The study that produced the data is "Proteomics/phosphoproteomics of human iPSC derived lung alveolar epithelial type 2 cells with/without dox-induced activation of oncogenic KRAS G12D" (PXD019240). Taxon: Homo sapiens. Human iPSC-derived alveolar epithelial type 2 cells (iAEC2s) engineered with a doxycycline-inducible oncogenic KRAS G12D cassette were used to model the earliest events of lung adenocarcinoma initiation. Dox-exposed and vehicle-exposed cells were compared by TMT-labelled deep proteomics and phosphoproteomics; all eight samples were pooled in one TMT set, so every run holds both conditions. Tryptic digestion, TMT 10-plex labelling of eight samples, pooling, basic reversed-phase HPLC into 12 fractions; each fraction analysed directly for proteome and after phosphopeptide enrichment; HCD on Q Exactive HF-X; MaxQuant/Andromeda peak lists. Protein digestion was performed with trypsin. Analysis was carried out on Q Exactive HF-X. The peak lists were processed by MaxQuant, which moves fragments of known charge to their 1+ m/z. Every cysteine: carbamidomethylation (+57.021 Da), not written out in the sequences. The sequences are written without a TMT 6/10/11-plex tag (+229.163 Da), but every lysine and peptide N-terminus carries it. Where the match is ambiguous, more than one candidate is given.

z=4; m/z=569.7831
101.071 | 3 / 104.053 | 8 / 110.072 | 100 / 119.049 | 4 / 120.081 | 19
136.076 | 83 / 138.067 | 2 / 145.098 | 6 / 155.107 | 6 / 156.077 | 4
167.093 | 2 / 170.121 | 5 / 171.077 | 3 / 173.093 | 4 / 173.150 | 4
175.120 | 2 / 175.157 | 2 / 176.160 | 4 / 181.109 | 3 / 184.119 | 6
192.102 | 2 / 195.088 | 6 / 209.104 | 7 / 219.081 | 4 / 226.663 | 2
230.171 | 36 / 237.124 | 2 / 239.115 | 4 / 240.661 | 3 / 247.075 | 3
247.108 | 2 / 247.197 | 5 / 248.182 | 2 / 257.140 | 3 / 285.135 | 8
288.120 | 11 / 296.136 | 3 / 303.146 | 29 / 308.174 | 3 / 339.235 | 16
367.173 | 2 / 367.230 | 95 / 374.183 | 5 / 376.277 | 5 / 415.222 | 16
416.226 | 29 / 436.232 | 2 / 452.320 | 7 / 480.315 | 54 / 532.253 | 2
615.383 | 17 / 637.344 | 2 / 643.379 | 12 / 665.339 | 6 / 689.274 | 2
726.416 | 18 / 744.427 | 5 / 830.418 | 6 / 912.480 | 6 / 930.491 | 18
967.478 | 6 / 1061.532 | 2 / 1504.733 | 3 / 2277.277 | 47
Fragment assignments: 303.146 y2 +HF, 374.183 y3 +A, 532.253 y5 +SA, 830.418 y8 +GIQ, 967.478 y9 +H, 367.230 b1 +H, 184.119 b1^2+, 480.315 b2 +L, 240.661 b2^2+, 643.379 b3 +Y, 744.427 b4 +T, 930.491 b6 +AD, 1061.532 b7 +M, 285.135 y2-H2O, 726.416 b4-H2O, 912.480 b6-H2O, 339.235 a1, 452.320 a2, 615.383 a3, 145.098 int TA-CO, 167.093 int HG-CO, 173.093 int TA, 181.109 int AH-CO, 195.088 int HG, 209.104 int AH, 219.081 int DM-CO, 239.115 int TH, 247.075 int DM, 288.120 int TAD, 296.136 int THG, 308.174 int HGI, 367.173 int SAAH, 436.232 int HGIQ, 101.071 Q immonium, 104.053 M immonium, 110.072 H immonium, 120.081 F immonium, 136.076 Y immonium, 230.171 cleaved tag
Top candidate: HLYTADMFTHGIQSAAHF
Probability correct: 0.99
Molecular formula: C101[13C]4H151N26[15N]O28S
Calculated monoisotopic mass: 2275.1047 Da
Intensity explained: 79%
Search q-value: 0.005
Protein: Thioredoxin domain-containing protein 5 (TXNDC5, Q8NBS9)
Taxon: Homo sapiens
Peptide ends: one end was not made by the enzyme
Residues whose order the peaks leave open: A5-D6, F8-T9, G11-Q13, S14-A15, H17-F18